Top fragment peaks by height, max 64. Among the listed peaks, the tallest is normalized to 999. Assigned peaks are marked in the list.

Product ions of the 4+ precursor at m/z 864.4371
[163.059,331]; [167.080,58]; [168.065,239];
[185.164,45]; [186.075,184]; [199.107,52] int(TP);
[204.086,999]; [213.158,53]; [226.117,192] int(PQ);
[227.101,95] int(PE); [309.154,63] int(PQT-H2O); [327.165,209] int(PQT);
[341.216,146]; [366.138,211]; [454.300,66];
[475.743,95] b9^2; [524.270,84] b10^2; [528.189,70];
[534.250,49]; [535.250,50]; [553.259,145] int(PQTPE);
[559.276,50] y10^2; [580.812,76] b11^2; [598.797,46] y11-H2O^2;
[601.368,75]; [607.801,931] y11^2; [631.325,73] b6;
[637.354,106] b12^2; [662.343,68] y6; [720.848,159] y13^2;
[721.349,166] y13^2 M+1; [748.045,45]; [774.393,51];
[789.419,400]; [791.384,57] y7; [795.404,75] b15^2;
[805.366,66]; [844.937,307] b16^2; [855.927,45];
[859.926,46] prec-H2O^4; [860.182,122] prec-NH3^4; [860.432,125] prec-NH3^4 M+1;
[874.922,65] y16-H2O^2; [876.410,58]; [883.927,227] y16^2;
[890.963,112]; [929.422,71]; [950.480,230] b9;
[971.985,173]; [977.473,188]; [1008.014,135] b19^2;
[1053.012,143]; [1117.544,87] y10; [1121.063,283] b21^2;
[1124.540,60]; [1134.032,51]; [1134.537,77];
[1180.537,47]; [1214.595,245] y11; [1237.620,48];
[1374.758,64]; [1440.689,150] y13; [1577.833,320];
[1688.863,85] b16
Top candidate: GISHHVTFAPLLSDNVPQTPEPPTQESQSNVK - 90%
Molecular formula: C151H236N42O51; Explained intensity: 51%; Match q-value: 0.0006; Observed mass: 3453.719 Da

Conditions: The protein sample was treated with trypsin for digestion. The method of fragmentation was HCD.